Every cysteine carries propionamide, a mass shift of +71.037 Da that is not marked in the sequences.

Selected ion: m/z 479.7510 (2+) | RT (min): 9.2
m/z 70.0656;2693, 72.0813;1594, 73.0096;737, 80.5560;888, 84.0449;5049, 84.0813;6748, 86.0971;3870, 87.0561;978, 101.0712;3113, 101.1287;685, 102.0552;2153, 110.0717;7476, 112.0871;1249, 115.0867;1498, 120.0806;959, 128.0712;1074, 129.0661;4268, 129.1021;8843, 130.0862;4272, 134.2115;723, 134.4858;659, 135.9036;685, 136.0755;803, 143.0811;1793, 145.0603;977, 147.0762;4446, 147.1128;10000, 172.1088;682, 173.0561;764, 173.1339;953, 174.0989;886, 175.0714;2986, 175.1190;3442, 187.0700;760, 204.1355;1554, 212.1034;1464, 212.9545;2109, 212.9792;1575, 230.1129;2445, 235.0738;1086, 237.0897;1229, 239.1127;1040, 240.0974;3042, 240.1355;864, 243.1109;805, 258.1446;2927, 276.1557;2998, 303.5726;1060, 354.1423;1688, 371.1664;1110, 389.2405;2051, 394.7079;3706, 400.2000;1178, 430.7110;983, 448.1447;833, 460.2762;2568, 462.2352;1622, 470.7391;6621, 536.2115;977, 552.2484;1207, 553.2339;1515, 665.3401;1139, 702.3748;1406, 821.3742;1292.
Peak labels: 147.1128 y1+ +K, 276.1557 y2+ +E, 389.2405 y3+ +L, 460.2762 y4+ +A, 702.3748 y6+ +NQ, 371.1664 b3+ +QQN, 129.1021 y1-H2O+, 130.0862 y1-NH3+, 258.1446 y2-H2O+, 239.1127 b2-H2O+, 240.0974 b2-NH3+, 354.1423 b3-NH3+, 552.2484 b5-H2O+, 553.2339 b5-NH3+, 665.3401 b6-H2O+, 101.0712 a1+, 84.0449 imm. E-H2O, 84.0813 imm. K-NH3, 86.0971 imm. L/I, 87.0561 imm. N, 102.0552 imm. E
Ranking:
* QQNQALEK - very high
Mods: none
Chemical formula: C39H67N13O15
Intensity explained: 47%
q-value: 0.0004
Protein: A-kinase anchoring protein 9 (AKAP9, A0A3Q1MK49)
Protein positions: 2195-2202
Observed mass: 957.487 Da

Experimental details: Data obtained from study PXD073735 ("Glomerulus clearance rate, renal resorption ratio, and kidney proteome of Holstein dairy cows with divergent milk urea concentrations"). This sample is of Bos taurus origin. Sample conditions: strain: German Holstein; material: kidney cortex and medulla; medium: total mixed ration, 15% crude protein. Proteins were subjected to digestion with trypsin. The data come from Q Exactive HF.